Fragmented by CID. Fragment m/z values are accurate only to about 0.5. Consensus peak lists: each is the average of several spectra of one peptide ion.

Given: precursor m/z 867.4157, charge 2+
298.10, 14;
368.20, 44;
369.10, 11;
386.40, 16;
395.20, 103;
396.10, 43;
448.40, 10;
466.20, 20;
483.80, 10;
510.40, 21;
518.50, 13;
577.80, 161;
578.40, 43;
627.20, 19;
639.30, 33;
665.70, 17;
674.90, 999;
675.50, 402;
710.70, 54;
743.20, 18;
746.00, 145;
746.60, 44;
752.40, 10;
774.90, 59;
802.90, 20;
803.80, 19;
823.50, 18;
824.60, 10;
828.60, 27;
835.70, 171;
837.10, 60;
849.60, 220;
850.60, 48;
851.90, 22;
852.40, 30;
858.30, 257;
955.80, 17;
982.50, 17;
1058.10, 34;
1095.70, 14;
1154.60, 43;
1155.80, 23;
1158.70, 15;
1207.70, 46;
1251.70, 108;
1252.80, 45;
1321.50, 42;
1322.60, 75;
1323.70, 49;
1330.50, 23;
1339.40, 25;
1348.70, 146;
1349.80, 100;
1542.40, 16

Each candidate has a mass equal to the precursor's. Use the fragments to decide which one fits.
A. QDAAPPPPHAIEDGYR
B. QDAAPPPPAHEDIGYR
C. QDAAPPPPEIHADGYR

Choice A (QDAAPPPPHAIEDGYR). The number of matched b and y ions is 17 for A, 13 for B and 12 for C.

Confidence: 99%
Ions assigned:
b4-18: 368.20
y3: 395.20
b5-17: 466.20
y4: 510.40
y10^2: 577.80
y5: 639.30
y12^2: 674.90
y13^2: 710.70
y14^2: 746.00
y6: 752.40
y7: 823.50
y7 M+1: 824.60
prec-18^2: 858.30
b10: 982.50
y10: 1154.60
b12-17: 1207.70
y11: 1251.70
y11 M+1: 1252.80
b13-18: 1321.50
b13-17: 1322.60
b13-17 M+1: 1323.70
y12-18: 1330.50
y12: 1348.70
y12 M+1: 1349.80